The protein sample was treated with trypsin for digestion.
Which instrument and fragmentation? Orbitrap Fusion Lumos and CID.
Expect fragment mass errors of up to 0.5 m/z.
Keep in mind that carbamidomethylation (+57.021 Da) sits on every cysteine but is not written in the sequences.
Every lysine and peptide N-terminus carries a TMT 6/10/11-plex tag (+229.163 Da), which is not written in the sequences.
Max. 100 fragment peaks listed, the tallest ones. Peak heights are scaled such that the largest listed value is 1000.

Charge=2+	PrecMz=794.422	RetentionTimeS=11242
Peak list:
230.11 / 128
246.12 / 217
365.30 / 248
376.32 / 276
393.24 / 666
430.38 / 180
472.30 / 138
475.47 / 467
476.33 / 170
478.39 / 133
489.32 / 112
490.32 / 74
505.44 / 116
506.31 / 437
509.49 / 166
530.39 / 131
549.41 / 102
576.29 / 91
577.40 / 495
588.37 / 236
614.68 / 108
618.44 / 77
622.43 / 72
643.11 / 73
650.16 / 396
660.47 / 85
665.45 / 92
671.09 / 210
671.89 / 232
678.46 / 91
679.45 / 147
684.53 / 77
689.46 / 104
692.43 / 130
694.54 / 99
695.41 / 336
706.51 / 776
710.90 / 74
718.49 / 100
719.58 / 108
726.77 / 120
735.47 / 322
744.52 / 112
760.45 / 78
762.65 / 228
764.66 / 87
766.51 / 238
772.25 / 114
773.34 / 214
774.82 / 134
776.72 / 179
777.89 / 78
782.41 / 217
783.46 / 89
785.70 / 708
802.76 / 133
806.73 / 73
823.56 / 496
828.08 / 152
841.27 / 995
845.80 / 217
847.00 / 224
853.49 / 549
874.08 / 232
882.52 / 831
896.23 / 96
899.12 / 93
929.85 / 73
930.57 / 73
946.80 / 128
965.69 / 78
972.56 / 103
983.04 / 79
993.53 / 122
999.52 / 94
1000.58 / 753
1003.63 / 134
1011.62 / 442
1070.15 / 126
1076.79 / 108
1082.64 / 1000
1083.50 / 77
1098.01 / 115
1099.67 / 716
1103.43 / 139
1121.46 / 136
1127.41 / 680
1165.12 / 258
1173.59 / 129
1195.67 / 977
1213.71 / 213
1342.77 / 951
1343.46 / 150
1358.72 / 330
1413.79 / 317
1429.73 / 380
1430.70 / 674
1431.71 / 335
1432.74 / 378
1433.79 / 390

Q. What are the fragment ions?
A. y2 +AR 246.12; y4 +NE 489.32; y5 +V 588.37; y6 +F 735.47; y7 +F 882.52; y8 +E 1011.62; y9 +A 1082.64; y10 +L 1195.67; b1 +Y 393.24; b3 +LA 577.40; b4 +E 706.51; b5 +F 853.49; b6 +F 1000.58; b7 +V 1099.67; b8 +N 1213.71; b9 +E 1342.77; b10 +A 1413.79; y4-17 472.30; y8-18 993.53; a1 365.30; a2 478.39; a3 549.41; a4 678.46; a6 972.56; b2 or y8^2 506.31; precursor-18^2 785.70; y9 isotope 1083.50

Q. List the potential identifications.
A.
- YLAEFFVNEAR - 0.99

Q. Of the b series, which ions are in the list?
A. b1, b3, b4, b5, b6, b7, b8, b9 and b10.

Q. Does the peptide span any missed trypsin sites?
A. Missed cleavages: none.

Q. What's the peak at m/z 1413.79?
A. That's b10 at m/z 1413.79, in other words the first 10 residues (YLAEFFVNEA), charge 1+.

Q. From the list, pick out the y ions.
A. y2, y4, y5, y6, y7, y8, y9 and y10.